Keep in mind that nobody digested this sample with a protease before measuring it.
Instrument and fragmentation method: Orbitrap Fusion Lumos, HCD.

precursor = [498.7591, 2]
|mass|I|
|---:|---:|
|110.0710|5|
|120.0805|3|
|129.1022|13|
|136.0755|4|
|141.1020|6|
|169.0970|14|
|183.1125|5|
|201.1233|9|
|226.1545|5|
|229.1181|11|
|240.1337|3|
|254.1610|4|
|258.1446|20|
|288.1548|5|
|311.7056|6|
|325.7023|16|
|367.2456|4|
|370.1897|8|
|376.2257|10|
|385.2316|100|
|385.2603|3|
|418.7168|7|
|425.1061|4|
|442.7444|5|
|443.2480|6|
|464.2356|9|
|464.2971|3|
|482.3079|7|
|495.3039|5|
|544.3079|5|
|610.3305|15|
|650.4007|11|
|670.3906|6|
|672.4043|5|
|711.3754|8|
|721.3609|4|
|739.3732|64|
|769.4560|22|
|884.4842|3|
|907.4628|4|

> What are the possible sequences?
{"RPLQDEPAA": "99%"}

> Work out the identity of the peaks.
739.3732 -> b6+, 258.1446 -> y3+, 610.3305 -> b5+, 370.1897 -> b6++, 711.3754 -> a6+, 418.7168 -> b7++, 495.3039 -> b4+, 907.4628 -> b8+, 254.1610 -> b2+, 721.3609 -> b6-H2O+, 367.2456 -> b3+, 240.1337 -> y3-H2O+

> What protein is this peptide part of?
Zinc finger CCHC domain-containing protein 3 (ZCCHC3, Q9NUD5), residues 148 to 156.

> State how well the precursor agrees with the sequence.
Referenced to the computed m/z of 498.7591, the error is 0.0 ppm.

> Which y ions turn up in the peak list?
y3.

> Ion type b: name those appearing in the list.
b2, b3, b4, b5, b6, b7 and b8.